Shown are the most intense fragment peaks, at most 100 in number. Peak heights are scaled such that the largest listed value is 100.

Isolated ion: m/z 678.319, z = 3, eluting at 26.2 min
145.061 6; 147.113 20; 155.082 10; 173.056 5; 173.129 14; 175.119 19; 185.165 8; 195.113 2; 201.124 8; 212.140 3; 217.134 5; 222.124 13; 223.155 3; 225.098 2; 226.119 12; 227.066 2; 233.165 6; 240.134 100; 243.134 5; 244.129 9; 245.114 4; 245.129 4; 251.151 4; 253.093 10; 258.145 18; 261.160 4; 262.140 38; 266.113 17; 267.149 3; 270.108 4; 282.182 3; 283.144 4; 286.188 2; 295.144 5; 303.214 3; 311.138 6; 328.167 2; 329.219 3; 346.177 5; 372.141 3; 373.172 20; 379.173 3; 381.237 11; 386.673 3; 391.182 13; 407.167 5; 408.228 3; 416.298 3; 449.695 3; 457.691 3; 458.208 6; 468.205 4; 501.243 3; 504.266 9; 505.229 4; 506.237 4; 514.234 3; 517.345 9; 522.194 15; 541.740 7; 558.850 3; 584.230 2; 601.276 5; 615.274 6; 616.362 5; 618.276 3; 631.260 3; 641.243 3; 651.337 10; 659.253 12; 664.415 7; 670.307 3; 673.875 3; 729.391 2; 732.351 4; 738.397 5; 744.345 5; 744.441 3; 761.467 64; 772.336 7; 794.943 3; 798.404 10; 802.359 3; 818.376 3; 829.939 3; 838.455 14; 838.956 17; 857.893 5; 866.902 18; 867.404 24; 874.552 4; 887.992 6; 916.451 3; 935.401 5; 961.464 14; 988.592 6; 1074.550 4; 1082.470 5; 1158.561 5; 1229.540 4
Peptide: [+43.0058]-EKPGDHDHIYFFLEDK
How sure: favoured
What each peak is: 147.113 (y1 +K) | 262.140 (y2 +D) | 391.182 (y3 +E) | 504.266 (y4 +L) | 651.337 (y5 +F) | 798.404 (y6 +F) | 961.464 (y7 +Y) | 1074.550 (y8 +I) | 732.351 (y11^2 +HDH) | 818.376 (y13^2 +GD) | 866.902 (y14^2 +P) | 173.056 (b1 +[+43.0058]-E) | 618.276 (b10^2) | 244.129 (y2-H2O) | 245.114 (y2-NH3) | 373.172 (y3-H2O) | 857.893 (y14-H2O^2) | 283.144 (b2-H2O) | 935.401 (b15-NH3^2) | 145.061 (a1) | 270.108 (int. PGD) | 407.167 (int. PGDH) | 408.228 (int. FFL) | 458.208 (int. YFF) | 505.229 (int. FLED) | 522.194 (int. PGDHD) | 659.253 (int. PGDHDH) | 867.404 (y14^2+i)

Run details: Protease for the digest: trypsin. Note that the data were acquired on Q Exactive with HCD fragmentation.